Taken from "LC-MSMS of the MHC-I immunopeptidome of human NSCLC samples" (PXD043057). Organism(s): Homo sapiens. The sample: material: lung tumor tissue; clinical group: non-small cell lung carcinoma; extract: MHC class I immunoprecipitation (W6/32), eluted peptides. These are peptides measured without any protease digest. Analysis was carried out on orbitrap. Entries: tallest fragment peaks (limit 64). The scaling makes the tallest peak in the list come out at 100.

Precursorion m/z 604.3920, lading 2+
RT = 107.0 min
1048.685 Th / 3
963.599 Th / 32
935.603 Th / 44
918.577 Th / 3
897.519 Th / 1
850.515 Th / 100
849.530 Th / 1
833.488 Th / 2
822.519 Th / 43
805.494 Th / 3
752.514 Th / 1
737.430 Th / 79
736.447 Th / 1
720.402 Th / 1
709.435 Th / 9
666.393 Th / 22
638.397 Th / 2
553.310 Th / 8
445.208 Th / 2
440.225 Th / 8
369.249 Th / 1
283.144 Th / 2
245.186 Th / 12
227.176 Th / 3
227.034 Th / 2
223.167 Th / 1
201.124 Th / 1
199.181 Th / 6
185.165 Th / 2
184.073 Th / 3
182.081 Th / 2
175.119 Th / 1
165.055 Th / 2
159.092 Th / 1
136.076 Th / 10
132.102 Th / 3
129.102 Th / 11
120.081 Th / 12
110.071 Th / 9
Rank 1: RPADLLALILL
Estimated confidence: very strong
Modifications: none; Elemental formula: C57H102N14O14; Theoretical neutral mass: 1206.7700 Da; Error: -0.5 ppm; Matched intensity: 81%; Protein's organism: Homo sapiens; Neutral mass: 1206.769 Da; Order not shown by the fragments: R1-D4
Ion assignments:
850.515	b8
737.430	b7
935.603	a9
822.519	a8
963.599	b9
666.393	b6
245.186	y2
709.435	a7
553.310	b5
440.225	b4
227.176	y2-18
132.102	y1
833.488	b8-17
638.397	a6
720.402	b7-17